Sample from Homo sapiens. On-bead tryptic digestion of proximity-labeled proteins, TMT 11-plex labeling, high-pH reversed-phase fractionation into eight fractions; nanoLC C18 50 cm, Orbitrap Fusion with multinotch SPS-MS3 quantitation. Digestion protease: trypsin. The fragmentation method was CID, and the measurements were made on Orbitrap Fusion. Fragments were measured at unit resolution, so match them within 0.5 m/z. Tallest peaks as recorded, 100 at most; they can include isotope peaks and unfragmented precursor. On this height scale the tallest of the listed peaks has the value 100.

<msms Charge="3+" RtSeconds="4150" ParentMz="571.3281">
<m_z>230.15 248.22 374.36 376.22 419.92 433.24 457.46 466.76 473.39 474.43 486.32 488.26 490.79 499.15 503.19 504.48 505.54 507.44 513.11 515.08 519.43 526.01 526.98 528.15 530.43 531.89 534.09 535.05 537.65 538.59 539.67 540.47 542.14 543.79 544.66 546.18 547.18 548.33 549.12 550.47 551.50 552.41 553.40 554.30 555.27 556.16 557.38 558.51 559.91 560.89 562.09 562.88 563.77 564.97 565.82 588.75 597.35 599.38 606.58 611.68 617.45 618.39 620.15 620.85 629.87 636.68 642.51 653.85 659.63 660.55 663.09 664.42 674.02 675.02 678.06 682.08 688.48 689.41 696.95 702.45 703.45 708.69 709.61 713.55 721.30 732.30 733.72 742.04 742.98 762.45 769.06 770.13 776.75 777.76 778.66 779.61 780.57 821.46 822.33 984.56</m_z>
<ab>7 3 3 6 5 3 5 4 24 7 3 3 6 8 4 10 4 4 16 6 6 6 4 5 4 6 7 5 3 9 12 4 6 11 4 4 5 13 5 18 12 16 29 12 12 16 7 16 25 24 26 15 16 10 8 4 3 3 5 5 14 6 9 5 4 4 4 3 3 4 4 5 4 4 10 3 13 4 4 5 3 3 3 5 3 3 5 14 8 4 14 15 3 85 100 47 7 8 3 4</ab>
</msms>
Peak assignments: y2+ 473.39, b8++ 513.11, y4+ 617.45, b9++ 548.33, y5+ 688.48, y9++ 543.79, y2+ iso1 474.43, y4+ iso1 618.39, y5+ iso1 689.41, b3+ 530.43, b2+ 374.36
ID: [TMT6plex]-GSRPGPGWAGSPK[TMT6plex] (almost certain)
Mods: a TMT 6/10/11-plex tag on the N-terminus and a TMT 6/10/11-plex tag on K13; Theoretical neutral mass: 1710.9571 Da; Cleavages seen: 6 of 12; Protein match: Protein FAM193B (FAM193B, Q96PV7); Protein's organism: Homo sapiens; Precursor neutral mass: 1710.962 Da